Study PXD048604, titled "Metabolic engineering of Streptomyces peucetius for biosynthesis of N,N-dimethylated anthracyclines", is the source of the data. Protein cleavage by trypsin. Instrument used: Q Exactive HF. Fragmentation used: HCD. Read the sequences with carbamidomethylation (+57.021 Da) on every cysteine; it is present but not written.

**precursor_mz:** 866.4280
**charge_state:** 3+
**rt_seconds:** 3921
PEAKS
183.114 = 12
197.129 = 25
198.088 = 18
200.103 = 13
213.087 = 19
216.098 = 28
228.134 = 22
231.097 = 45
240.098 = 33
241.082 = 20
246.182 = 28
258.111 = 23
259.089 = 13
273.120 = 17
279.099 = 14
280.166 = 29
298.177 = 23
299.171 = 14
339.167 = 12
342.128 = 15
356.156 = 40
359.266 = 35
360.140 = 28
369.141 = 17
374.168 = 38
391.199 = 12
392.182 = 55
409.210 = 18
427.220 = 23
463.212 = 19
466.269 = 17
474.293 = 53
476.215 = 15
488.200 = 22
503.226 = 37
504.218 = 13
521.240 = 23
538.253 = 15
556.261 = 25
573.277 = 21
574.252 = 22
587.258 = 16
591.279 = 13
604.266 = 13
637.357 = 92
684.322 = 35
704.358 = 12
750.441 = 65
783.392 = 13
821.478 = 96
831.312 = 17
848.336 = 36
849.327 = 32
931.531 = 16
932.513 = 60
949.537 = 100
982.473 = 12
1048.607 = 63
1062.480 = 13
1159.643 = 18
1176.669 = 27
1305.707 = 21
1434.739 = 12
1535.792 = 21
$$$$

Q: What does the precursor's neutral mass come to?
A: By the relation M = (m/z − 1.00728) × 3, M is 2596.262 Da.

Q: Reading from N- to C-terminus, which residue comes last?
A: K = lysine.

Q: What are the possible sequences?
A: SANTFTDEPVTEEQVQAIYDLVK
Estimated confidence: 0.99

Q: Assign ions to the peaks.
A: 197.129 internal PV, 198.088 internal NT-H2O, 200.103 internal QA, 213.087 internal TE-H2O, 216.098 internal NT, 228.134 internal QV, 231.097 internal TE, 240.098 internal EQ-H2O, 246.182 y2, 258.111 internal EQ, 273.120 b3, 279.099 internal YD, 280.166 internal PVT-H2O, 298.177 internal PVT, 299.171 internal VQA, 342.128 internal DEP, 356.156 b4-H2O, 359.266 y3, 360.140 internal TEE, 374.168 b4, 392.182 internal IYD, 427.220 internal EPVT, 466.269 y8-H2O²⁺, 474.293 y4, 488.200 internal TEEQ, 503.226 b5-H2O, 521.240 b5, 556.261 internal PVTEE, 637.357 y5, 684.322 internal PVTEEQ, 750.441 y6, 821.478 y7, 848.336 b8-H2O, 849.327 b8-NH3, 931.531 y8-H2O, 932.513 y8-NH3, 949.537 y8, 1048.607 y9, 1062.480 b10, 1159.643 y10-NH3, 1176.669 y10, 1305.707 y11, 1434.739 y12, 1535.792 y13

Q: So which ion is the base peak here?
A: Ion: y8. m/z: 949.537. Corresponds to the last 8 residues (QAIYDLVK), charge 1+.

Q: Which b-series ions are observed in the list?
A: b3, b4, b5 and b10.

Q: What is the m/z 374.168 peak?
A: You are looking at b4 at m/z 374.168, which corresponds to the first 4 residues (SANT), charge 1+.

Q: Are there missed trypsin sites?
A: Count: 0.